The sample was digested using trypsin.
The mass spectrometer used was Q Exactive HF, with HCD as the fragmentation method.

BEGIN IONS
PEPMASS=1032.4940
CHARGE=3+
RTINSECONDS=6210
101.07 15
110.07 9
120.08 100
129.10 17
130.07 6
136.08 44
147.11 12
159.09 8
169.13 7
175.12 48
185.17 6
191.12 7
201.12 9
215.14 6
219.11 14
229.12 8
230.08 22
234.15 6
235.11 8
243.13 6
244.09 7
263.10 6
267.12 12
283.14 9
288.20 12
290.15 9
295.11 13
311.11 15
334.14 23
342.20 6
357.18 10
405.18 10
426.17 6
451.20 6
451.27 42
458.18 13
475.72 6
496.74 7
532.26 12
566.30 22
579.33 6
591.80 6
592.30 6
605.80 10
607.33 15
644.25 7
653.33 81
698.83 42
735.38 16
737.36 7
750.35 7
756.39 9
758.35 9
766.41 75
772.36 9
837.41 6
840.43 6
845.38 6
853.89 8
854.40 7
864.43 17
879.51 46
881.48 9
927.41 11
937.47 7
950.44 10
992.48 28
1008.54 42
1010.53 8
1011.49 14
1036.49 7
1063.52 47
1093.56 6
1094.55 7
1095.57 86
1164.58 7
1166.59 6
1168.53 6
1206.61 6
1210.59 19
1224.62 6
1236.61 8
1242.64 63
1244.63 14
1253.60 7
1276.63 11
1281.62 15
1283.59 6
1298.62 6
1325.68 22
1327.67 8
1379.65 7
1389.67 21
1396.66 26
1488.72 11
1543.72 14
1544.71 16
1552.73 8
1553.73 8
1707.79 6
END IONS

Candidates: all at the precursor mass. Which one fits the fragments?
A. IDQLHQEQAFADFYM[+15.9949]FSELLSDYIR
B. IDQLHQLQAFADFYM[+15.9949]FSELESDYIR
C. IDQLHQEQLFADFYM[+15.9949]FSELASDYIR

A. Matching the b and y ions to the spectrum gives 30 for A, 10 for B and 12 for C.

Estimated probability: 99%
Ions assigned:
101.07  immonium Q
110.07  immonium H
120.08  immonium F
136.08  immonium Y
175.12  y1
191.12  AF-CO internal
201.12  a2
215.14  EL-CO internal
219.11  AF internal
229.12  b2
235.11  FS internal
243.13  EL internal
244.09  DQ internal
263.10  DF internal
267.12  M[+15.9949]F-CO internal
288.20  y2
295.11  M[+15.9949]F internal
311.11  YM[+15.9949] internal
334.14  FAD internal
357.18  b3
405.18  AFAD internal
426.17  DFY internal
451.27  y3
458.18  FYM[+15.9949] internal
496.74  b8++
532.26  b9++
566.30  y4
579.33  a5
605.80  b10++
607.33  b5
653.33  y5
698.83  b12++
735.38  b6
766.41  y6
772.36  b13++
845.38  b14-NH3++
853.89  b14++
864.43  b7
879.51  y7
927.41  b15++
992.48  b8
1008.54  y8
1063.52  b9
1095.57  y9
1210.59  b10
1224.62  y10-H2O
1242.64  y10
1281.62  b11
1325.68  y11-CH4SO
1379.65  b12-NH3
1389.67  y11
1396.66  b12
1543.72  b13
1552.73  y12
1553.73  y12 isotope